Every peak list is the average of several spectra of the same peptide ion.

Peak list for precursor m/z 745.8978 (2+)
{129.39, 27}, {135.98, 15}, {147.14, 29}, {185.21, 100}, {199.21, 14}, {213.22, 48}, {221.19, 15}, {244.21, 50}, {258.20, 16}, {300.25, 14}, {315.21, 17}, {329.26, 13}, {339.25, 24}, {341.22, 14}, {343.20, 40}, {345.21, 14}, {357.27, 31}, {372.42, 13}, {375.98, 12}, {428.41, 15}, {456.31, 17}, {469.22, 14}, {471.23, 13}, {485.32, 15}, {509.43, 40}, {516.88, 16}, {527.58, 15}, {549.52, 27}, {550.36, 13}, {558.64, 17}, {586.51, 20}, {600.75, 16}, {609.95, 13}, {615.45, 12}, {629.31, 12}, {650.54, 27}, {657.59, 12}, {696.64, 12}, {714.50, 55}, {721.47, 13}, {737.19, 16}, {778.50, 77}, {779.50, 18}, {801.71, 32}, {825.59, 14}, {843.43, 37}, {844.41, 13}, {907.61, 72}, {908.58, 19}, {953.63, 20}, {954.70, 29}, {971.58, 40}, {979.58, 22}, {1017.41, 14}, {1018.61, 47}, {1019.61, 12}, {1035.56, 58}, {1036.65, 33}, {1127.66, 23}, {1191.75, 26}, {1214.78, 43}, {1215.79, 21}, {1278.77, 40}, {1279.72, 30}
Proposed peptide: VISGVQEGATGM[+15.9949]VVK
Match probability: 0.99
Formula: C63H111N17O22S
Matched intensity: 47%
Residues the ladder does not order: V1-I2, G11-M12
Ions assigned:
147.14  y1
185.21  a2
213.22  b2
300.25  b3
329.26  a4
339.25  b4-H2O
345.21  y3
357.27  b4
428.41  a5
456.31  b5
549.52  y5
550.36  y5 13C
650.54  y6
696.64  y14++ or b7-NH3
721.47  y7
737.19  prec-H2O++
778.50  y8
779.50  y8 13C
907.61  y9
908.58  y9 13C
1035.56  y10
1036.65  y10 13C
1191.75  y12
1278.77  y13
1279.72  y13 13C

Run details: Species of origin: Zea mays. Fragmented using HCD. Expect fragment mass errors of up to 0.5 m/z.